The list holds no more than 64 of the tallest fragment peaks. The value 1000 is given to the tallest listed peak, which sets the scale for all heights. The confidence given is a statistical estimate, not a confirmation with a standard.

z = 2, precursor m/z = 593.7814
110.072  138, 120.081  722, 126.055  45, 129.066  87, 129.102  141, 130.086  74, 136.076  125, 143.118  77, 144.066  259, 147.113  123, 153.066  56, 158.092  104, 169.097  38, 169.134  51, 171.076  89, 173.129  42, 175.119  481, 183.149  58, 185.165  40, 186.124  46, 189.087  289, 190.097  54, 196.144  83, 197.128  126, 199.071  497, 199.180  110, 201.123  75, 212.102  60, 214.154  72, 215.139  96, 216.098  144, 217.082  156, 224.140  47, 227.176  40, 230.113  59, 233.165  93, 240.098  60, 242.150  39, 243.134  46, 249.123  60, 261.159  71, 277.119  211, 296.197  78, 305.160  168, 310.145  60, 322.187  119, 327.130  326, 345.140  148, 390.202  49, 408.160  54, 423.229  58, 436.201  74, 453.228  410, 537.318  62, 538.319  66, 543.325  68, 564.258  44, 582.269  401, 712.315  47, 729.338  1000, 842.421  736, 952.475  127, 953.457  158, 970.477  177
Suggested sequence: DTQLFEMFR
P(correct): 99%
Formula: C53H79N13O16S
Mass error: -0.5 ppm
Share of listed intensity explained: 72%
Precursor neutral mass: 1185.548 Da
Matched peaks:
* 120.081 = immonium F
* 158.092 = y1-NH3
* 175.119 = y1
* 189.087 = a2
* 199.071 = b2-H2O
* 212.102 = internal-TQ-H2O
* 214.154 = internal-QL-CO
* 217.082 = b2
* 230.113 = internal-TQ
* 233.165 = internal-LF-CO
* 242.150 = internal-QL
* 249.123 = internal-FE-CO
* 261.159 = internal-LF
* 277.119 = internal-FE
* 305.160 = y2-NH3
* 322.187 = y2
* 327.130 = b3-H2O
* 345.140 = b3
* 390.202 = internal-LFE
* 408.160 = internal-FEM
* 436.201 = y3-NH3
* 453.228 = y3
* 564.258 = y4-H2O
* 582.269 = y4
* 712.315 = y5-NH3
* 729.338 = y5
* 842.421 = y6
* 952.475 = y7-H2O
* 953.457 = y7-NH3
* 970.477 = y7

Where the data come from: Species in the dataset: Spodoptera frugiperda and Trichoplusia ni. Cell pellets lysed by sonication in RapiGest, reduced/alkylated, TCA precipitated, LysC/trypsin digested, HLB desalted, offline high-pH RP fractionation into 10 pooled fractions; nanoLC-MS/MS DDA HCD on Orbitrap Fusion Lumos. Sample conditions: strain: Sf21; material: cells; extract: tryptic peptides, high pH reversed-phase prefractionated; method: MaxQuant Andromeda peak list, HCD FTMS. Enzymatic digestion was performed using trypsin. Fragments with a clear isotope pattern were recalculated as singly charged ions.